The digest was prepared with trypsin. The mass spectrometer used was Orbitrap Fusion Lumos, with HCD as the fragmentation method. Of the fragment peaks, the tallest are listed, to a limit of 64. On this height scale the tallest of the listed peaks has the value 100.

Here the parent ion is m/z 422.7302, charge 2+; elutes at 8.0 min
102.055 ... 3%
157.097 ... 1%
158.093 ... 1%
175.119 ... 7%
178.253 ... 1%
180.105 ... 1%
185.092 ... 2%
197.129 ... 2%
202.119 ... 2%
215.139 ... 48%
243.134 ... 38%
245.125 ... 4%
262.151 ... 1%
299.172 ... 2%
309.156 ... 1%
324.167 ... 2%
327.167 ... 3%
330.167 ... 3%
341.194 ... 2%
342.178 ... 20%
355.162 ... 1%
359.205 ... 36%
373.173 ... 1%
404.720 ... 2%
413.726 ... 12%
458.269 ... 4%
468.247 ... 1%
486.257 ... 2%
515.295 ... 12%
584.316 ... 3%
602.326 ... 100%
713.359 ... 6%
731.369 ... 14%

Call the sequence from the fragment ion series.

With a charge of 2+, the precursor at m/z 422.7302 amounts to 843.446 Da as a neutral molecule.

y series, read from the C-terminus, starting from water plus a proton (19.018):
y1 175.119: +156.101 = R
y2 262.151: +87.032 = S
y3 359.205: +97.054 = P
y4 458.269: +99.064 = V
y5 515.295: +57.026 = G
y6 602.326: +87.031 = S
y7 731.369: +129.043 = E
The gap from the last y ion to the whole peptide (MH+) is 113.08, which corresponds to L/I

b ladder, starting at 1.007 for a proton, read from the N-terminus:
b2 243.134: +242.127 = a gap that fits E + L/I, or K + N (order open)
b3 330.167: +87.033 = S
b(n) 486.257: +156.090 = a gap that fits R, or G + V (order open)
Delta (MH+ - H2O - last b): 340.19 = a gap, left open

Assigned peptide LESGVPSR, theoretical mass 843.445 Da. The mass differences alone cannot distinguish L from I.

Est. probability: 99%
Fragment assignments:
175.119  y1+ +R
262.151  y2+ +S
359.205  y3+ +P
458.269  y4+ +V
515.295  y5+ +G
602.326  y6+ +S
731.369  y7+ +E
243.134  b2+ +LE
330.167  b3+ +S
486.257  b5+ +GV
158.093  y1-NH3+
245.125  y2-NH3+
341.194  y3-H2O+
342.178  y3-NH3+
584.316  y6-H2O+
713.359  y7-H2O+
468.247  b5-H2O+
215.139  a2+
413.726  parent-H2O++
157.097  internal GV
185.092  internal PS
197.129  internal VP
373.173  internal ESGV
102.055  Imm-E